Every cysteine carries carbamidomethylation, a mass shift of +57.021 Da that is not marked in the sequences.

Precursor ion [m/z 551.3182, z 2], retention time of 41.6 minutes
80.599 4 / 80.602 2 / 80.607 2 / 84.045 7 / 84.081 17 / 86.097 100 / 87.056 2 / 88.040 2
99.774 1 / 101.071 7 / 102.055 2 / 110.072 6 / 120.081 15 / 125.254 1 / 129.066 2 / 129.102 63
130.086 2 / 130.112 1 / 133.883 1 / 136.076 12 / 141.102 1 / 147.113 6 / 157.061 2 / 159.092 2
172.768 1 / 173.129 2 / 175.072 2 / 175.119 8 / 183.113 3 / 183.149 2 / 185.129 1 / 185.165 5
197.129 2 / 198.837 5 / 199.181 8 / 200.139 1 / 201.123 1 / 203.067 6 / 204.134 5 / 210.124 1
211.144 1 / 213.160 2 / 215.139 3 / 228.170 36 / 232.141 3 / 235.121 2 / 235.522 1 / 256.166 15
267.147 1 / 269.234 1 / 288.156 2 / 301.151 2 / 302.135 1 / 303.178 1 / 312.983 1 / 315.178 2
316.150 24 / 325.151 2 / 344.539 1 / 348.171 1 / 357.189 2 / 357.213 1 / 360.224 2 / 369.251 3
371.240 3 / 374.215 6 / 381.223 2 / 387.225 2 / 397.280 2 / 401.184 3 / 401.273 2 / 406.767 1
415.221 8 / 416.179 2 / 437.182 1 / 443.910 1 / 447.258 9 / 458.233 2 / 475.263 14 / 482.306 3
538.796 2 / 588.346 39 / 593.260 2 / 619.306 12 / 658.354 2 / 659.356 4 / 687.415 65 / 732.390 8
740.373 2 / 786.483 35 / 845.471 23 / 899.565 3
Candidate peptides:
1. SDIVVITAGAR (high, 99%)
Modified residues: none
Calculated mass: 1100.6190 Da
Precursor mass error: +2.6 ppm
Cleavages seen: 8 of 10
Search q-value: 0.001
Neutral mass: 1100.622 Da
Order taken from the database: S1-D2, G9-A10
Peak identities: {"86.10": "immonium L/I", "88.04": "immonium D", "101.07": "int AG-CO", "129.07": "int AG", "175.07": "a2", "175.12": "y1", "185.17": "int IV-CO", "197.13": "int IT-H2O", "203.07": "b2", "213.16": "int IV", "215.14": "int IT", "288.16": "a3", "301.15": "int TAGA", "303.18": "y3", "316.15": "b3", "357.19": "y4-NH3", "374.22": "y4", "387.23": "a4", "415.22": "b4", "458.23": "y5-NH3", "475.26": "y5", "588.35": "y6", "687.42": "y7", "786.48": "y8", "899.57": "y9"}

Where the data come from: Organism of origin: Schistosoma mansoni. The sample: material: esophageal fragment; time: adult, 45 days after mouse infection. Digestion enzyme: trypsin.